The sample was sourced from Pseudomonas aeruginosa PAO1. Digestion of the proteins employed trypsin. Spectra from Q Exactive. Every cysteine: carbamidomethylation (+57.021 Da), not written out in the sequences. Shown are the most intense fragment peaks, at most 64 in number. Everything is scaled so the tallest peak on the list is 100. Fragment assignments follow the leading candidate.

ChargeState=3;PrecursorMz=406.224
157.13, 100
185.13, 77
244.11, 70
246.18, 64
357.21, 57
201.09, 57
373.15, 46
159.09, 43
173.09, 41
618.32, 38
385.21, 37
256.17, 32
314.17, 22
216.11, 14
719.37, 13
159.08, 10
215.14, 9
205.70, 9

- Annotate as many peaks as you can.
  246.18: y2 +VK | 618.32: y5 +GWE | 719.37: y6 +T | 185.13: b2 +AL | 256.17: b3 +A | 385.21: b4 +E | 357.21: y3-H2O | 157.13: a2 | 159.08: internal TG | 173.09: internal AE-CO | 201.09: internal AE | 215.14: internal LT | 216.11: internal GW-CO | 244.11: internal GW | 314.17: internal LAE | 373.15: internal GWE | 159.09: Imm-W

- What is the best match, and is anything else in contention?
  * ALAELTGWEVK (secure, 99%)

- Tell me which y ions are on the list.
  y2, y5 and y6.

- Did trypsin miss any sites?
  Zero missed sites.

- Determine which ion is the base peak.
  Peak at m/z 157.13, assigned a2: the first 2 residues (AL), charge 1+, minus CO.

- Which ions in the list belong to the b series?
  b2, b3 and b4.